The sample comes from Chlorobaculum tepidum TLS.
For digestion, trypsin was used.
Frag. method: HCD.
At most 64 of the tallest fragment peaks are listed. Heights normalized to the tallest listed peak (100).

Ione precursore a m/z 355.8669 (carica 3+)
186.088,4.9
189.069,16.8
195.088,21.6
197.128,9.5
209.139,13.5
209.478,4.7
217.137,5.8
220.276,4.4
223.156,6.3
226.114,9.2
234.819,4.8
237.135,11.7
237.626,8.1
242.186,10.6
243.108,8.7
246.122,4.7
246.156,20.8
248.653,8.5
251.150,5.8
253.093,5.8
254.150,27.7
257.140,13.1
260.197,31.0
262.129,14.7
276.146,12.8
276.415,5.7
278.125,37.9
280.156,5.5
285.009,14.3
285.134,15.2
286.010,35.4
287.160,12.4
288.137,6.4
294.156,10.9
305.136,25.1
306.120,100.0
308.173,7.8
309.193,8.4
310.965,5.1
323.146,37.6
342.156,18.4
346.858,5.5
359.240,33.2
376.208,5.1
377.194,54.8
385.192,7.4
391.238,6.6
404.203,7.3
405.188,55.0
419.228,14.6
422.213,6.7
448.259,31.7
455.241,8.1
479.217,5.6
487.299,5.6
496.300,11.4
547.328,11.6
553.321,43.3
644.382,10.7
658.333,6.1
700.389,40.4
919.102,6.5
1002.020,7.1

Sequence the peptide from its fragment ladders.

Precursor: m/z 355.8669; charge: 3+; neutral mass: 1064.579 Da.

y ladder (C-terminus first), start = water + proton (19.018):
y2 260.197: +241.179 = a mass that would fit K + L/I
y3 391.238: +131.041 = M
y4 448.259: +57.021 = G
y5 547.328: +99.069 = V
y6 644.382: +97.054 = P
From the final y ion to the whole peptide (MH+): 421.20 = a gap, not read here

Reading from the N-terminal end, the b series starts at a proton (1.007):
b2 186.088: +185.081 = a mass that would fit A + N, or G + Q
b3 323.146: +137.058 = H
b4 422.213: +99.067 = V

Partial sequence: {185.081}HVPVGM{241.179}.

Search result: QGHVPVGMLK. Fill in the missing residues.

185.081 Da is QG, whose residues add up to 185.080.
241.179 Da is LK, whose residues add up to 241.179.
Whole peptide: calculated 1064.580 Da, measured 1064.579.

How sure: very high, 99%
Fragment matches:
mz,ion
260.197,y2
391.238,y3
448.259,y4
547.328,y5
644.382,y6
186.088,b2
323.146,b3
422.213,b4
242.186,y2-H2O
305.136,b3-H2O
306.120,b3-NH3
404.203,b4-H2O
405.188,b4-NH3
658.333,b7-NH3
254.150,internal PVG
288.137,internal VGM
294.156,internal GHV
385.192,internal PVGM
Probably mixed in: AGVHFGHLAR/3 at m/z 355.53, with y2 246.156, y3 359.240, y4 496.300, y5 553.321, y6 700.389